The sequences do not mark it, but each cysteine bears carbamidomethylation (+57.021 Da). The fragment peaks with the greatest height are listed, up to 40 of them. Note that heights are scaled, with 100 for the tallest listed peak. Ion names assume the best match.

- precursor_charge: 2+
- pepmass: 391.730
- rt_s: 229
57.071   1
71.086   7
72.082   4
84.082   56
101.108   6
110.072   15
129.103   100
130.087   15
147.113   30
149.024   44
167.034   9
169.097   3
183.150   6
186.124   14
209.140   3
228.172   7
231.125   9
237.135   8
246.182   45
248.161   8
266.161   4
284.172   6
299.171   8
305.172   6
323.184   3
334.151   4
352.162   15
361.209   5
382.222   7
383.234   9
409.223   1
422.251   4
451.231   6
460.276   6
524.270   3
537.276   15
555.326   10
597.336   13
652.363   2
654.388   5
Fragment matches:
72.082 → immonium V
84.082 → immonium K-NH3
101.108 → immonium K
110.072 → immonium H
129.103 → y1-H2O
130.087 → y1-NH3
147.113 → y1
169.097 → b2-NH3
186.124 → b2
228.172 → y2-H2O
246.182 → y2
299.171 → y5(2+)
305.172 → b3-H2O
323.184 → b3
352.162 → int(HVD)
361.209 → y3
422.251 → b4
451.231 → int(HVDV)
460.276 → y4
537.276 → b5
597.336 → y5
Sequences that fit:
1. GKHVDVK	0.99
Modified residues: none | Chemical formula: C34H59N11O10 | Calculated monoisotopic mass: 781.4446 Da | Intensity explained: 72% | Stretches of unproven order: G1-K2

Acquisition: Derived from Nasonia vitripennis. Peptides were generated by digestion with trypsin. Which instrument? Q Exactive HF.